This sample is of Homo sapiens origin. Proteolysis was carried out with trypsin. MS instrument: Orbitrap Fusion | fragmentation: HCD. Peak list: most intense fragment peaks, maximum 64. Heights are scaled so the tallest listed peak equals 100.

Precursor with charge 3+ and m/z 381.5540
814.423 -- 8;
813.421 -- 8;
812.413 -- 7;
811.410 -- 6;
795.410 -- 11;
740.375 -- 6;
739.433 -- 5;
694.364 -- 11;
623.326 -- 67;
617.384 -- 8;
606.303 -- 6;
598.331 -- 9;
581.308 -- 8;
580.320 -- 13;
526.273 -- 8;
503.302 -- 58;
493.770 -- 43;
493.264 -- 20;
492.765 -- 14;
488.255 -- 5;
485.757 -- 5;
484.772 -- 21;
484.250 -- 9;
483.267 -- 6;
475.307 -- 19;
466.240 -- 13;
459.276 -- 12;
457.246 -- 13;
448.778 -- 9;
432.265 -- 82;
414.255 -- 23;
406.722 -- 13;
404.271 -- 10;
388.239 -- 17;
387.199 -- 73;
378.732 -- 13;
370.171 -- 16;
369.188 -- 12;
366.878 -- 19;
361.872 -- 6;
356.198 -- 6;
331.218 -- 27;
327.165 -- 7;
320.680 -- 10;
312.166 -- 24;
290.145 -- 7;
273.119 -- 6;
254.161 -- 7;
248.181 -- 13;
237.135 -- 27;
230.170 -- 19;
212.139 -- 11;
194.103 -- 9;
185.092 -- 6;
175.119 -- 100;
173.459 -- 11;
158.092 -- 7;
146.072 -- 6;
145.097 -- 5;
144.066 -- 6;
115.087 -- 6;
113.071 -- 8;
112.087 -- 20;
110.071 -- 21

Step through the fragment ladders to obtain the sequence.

For precursor m/z 381.5540 and charge 3+: neutral mass 1141.640 Da.

y series, C-terminal residue first, counted from water plus a proton (19.018):
y1 175.119: +156.101 = R
y2 290.145: +115.026 = D
y3 387.199: +97.054 = P
The last y ion falls 755.45 short of MH+, which corresponds to a gap of unknown composition

With a proton (1.007) as the starting point, the b ladder from the N-terminus reads:
b1 331.218: +330.211 = T with the terminal +229.16
b2 432.265: +101.047 = T
b3 503.302: +71.037 = A

Given the precursor mass, the b ion at 503.302 and the y ion at 387.199 break bonds that are 253.15 apart: perhaps P + R (order unknown)

Putting the steps together: (tmt)-TTA<253.15>PDR. This is not a full sequence.

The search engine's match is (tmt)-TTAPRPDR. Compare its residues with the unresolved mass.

253.15 Da is PR, whose residues add up to 253.154.
Calculated mass 1141.641 Da; observed 1141.640 Da.

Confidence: 99%
Fragment ions:
175.12 y1
290.15 y2
387.20 y3
194.10 y3++
320.68 y5++
356.20 y6++
406.72 y7++
331.22 b1
432.27 b2
503.30 b3
378.73 b5++
484.77 b7++
158.09 y1-NH3
273.12 y2-NH3
369.19 y3-H2O
370.17 y3-NH3
526.27 y4-NH3
623.33 y5-NH3
312.17 y5-NH3++
694.36 y6-NH3
795.41 y7-NH3
414.26 b2-H2O
739.43 b5-NH3
404.27 a2
475.31 a3
254.16 int PR
466.24 int PRPD
112.09 R-NH3 immonium
230.17 cleaved tag